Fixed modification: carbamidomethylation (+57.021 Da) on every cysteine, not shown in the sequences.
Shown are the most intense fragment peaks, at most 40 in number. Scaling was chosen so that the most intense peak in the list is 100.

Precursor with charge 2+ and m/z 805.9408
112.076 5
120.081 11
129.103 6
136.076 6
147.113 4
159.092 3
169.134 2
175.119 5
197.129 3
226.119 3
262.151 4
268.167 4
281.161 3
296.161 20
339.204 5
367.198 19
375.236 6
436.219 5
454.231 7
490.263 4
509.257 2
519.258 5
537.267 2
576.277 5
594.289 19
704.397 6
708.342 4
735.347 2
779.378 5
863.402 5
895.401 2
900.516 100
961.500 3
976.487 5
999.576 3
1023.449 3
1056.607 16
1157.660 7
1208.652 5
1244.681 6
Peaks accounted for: 900.52 y_8, 296.16 b_3, 594.29 b_7-H2O, 367.20 b_4, 1056.61 y_10, 454.23 b_5, 1157.66 y_11, 704.40 y_6, 375.24 y_3, 1244.68 y_12, 175.12 y_1, 436.22 b_5-H2O, 339.20 a_4, 490.26 y_4, 268.17 a_3, 262.15 y_2, 999.58 y_9, 197.13 a_2, 537.27 b_6-H2O
Peptide: (pyro)-QLAASTGVPVTLDISR, 0.99
Elemental formula: C70H119N19O24
Theoretical neutral mass: 1609.8675 Da
Cleavages seen: 11 of 15
Measured neutral mass: 1609.867 Da

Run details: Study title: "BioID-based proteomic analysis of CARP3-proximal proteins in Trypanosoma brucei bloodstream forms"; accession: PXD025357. Taxonomy: Trypanosoma brucei. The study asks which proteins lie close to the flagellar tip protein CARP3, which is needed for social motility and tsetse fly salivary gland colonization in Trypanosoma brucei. The sample: material: cells; time: bloodstream form. For digestion, trypsin was used. Recorded on Q Exactive. Fragment m/z values are singly charged equivalents where a charge could be assigned, and as recorded otherwise.